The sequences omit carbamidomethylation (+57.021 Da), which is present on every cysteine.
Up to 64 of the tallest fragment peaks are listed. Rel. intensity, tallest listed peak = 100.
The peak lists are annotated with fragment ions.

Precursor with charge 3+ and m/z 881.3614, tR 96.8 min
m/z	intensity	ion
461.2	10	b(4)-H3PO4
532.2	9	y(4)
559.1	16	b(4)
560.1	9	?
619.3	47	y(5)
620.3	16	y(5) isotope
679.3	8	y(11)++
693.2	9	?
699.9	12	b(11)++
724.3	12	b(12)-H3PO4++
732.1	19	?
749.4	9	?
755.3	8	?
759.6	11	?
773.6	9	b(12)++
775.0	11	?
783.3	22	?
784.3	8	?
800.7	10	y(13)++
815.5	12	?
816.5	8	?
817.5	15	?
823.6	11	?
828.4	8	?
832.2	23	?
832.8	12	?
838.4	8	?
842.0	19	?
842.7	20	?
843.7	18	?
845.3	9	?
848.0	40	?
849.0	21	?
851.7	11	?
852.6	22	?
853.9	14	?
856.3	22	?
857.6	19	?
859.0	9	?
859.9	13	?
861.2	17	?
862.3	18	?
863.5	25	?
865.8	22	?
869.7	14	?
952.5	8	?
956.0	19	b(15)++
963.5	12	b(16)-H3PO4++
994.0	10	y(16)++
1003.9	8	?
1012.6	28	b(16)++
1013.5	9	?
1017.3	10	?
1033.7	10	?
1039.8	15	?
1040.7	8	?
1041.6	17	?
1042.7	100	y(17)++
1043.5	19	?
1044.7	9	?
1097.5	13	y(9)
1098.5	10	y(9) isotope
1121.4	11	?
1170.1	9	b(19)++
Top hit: S(+79.97)YNNPPCEENLFSDYISEVER
Assignment confidence: 0.90
PTMs: phosphorylation on S1
Chemical formula: C110H161N28O44PS
Error: -2.1 ppm
Organism: Mus musculus
Measured neutral mass: 2641.062 Da

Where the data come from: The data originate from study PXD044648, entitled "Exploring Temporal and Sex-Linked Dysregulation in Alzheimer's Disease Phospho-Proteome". Biological source: Mus musculus. Hippocampus lysed in 2% SDS with protease/phosphatase inhibitors, FASP digestion with LysC/trypsin, C18 desalting, TiO2 phosphopeptide enrichment; 300 ng injected, randomized; NanoAcquity UPLC with Orbitrap Elite LC-MS/MS. Sample conditions: material: hippocampus; time: 9 months of age; extract: TiO2-enriched phosphopeptides. The proteins had been digested by trypsin. Acquired on LTQ Orbitrap Elite with CID. Fragment m/z values are accurate only to about 0.5.